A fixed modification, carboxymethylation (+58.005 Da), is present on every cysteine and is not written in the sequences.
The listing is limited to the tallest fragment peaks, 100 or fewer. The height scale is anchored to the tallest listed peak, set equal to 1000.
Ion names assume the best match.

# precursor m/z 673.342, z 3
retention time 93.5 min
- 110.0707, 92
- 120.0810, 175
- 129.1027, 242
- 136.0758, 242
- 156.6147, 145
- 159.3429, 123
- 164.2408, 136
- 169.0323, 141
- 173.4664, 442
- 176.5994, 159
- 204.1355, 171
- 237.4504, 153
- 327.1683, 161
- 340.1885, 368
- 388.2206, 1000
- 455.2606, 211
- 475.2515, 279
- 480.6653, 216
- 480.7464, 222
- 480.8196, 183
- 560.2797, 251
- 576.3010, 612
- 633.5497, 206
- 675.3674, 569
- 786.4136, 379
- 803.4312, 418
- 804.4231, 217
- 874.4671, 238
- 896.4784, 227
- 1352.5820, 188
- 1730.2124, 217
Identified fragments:
- 204.14: y2 +GK
- 388.22: y4 +PS
- 475.25: y5 +S
- 576.30: y6 +T
- 675.37: y7 +V
- 803.43: y8 +Q
- 874.47: y9 +A
- 340.19: b3 +IPE
- 896.48: b8
- 129.10: y1-H2O
Best hit: IPEISIQDM(ox)TAQVTSPSGK (very strong)
Elemental formula: C85H144N22O32S | Monoisotopic mass: 2017.0038 Da | Matched intensity: 49% | Backbone bonds with an ion: 9 of 18 | Protein: Filamin-A (FLNA, P21333) | Residues: 2166-2184 | Neutral mass: 2017.004 Da | Order not fixed by the main ion series: I1-E3, I4-D8, M9-T10, P16-S17, G18-K19

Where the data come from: Source species: Homo sapiens. Conditions of this sample: material: immortalized podocytes, streptavidin pulldown. Cleavage enzyme: trypsin. Spectrometer: Orbitrap Fusion.